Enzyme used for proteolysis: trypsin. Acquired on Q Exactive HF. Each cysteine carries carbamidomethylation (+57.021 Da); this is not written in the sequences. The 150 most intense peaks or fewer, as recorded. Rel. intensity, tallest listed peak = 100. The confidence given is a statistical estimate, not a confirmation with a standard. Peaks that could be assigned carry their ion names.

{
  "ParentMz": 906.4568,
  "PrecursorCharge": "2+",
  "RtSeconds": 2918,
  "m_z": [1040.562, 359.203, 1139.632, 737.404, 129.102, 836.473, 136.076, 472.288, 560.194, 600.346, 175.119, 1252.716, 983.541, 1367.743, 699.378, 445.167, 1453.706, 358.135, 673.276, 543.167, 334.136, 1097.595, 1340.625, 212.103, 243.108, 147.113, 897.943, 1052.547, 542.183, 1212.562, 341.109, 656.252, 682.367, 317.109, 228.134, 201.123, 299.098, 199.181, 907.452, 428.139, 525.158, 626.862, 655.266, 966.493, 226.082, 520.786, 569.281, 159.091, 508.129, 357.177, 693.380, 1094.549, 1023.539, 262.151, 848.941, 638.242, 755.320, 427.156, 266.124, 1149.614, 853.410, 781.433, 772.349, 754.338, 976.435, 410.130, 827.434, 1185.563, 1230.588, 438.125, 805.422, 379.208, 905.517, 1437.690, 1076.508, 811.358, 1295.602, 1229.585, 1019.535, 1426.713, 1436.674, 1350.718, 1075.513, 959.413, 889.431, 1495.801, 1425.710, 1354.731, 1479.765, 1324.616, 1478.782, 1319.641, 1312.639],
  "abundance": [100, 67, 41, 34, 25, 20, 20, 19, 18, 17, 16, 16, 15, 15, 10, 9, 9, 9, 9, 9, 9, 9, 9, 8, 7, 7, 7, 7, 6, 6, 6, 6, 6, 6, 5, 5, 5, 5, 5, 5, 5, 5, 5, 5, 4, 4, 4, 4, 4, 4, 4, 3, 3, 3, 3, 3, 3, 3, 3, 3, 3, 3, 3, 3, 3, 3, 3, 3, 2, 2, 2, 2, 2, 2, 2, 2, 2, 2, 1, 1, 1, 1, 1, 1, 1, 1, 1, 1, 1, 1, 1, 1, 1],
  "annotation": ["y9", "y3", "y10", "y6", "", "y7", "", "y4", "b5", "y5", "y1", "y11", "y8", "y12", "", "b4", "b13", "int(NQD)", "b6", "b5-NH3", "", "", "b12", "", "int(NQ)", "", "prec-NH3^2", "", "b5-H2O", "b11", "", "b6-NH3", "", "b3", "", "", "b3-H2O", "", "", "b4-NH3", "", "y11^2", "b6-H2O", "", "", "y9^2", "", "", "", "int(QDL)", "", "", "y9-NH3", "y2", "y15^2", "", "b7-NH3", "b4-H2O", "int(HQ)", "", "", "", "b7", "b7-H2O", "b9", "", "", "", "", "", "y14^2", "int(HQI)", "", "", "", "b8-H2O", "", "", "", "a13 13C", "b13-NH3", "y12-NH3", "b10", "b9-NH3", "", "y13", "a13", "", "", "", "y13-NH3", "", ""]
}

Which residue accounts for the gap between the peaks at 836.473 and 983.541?
The interval measures 147.068 and matches phenylalanine (F), residue mass 147.068.

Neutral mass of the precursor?
First m/z − 1.00728, then × 2: 1810.899 Da.

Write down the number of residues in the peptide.
It contains 16 residues.

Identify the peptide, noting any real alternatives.
DSNQDLVGFVHQIPSR
Reliability: very strong

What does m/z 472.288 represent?
The ion y4 accounts for m/z 472.288: the last 4 residues (IPSR), charge 1+.

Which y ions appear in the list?
y1, y2, y3, y4, y5, y6, y7, y8, y9, y10, y11, y12, y13, y14 and y15.